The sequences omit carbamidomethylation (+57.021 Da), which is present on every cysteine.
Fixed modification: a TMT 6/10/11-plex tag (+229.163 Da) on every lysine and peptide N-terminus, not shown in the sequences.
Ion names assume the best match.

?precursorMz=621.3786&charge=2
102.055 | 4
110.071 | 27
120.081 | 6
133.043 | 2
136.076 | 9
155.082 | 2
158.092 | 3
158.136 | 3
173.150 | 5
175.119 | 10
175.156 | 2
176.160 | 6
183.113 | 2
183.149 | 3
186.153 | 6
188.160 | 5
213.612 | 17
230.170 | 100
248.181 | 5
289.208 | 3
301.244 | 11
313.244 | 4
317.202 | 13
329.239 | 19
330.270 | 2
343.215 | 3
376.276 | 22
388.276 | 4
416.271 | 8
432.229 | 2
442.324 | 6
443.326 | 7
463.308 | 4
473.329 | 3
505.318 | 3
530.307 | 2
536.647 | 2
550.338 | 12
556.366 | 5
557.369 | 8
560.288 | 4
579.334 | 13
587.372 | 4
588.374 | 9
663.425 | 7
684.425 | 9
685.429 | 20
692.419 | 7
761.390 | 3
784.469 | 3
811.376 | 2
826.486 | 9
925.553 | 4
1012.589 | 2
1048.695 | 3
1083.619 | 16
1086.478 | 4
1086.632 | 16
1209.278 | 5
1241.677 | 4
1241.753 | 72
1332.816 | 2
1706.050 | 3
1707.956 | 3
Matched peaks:
mz,ion
376.276,y1
463.308,y2
550.338,y3
663.425,y4
826.486,y5
925.553,y6
317.202,b1
416.271,b2
579.334,b3
692.419,b4
289.208,a1
388.276,a2
1241.753,precursor
136.076,imm. Y
230.170,tag ion
Best hit: SVYLSSK 0.99
Theoretical neutral mass: 1240.7433 Da; Precursor error: -0.5 ppm; Matched intensity: 49%; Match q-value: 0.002; Species: Homo sapiens; Observed mass: 1240.743 Da; Order taken from the database: none

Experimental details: The sample under study is from Homo sapiens. Recorded for this sample: material: esophageal biopsy; multiplexed: Barrett's esophagus, paired adjacent normal and non-Barrett's control biopsies. For digestion, trypsin was used. Instrument = Q Exactive HF-X. Where isotope peaks gave a fragment's charge, it was converted to its singly charged m/z.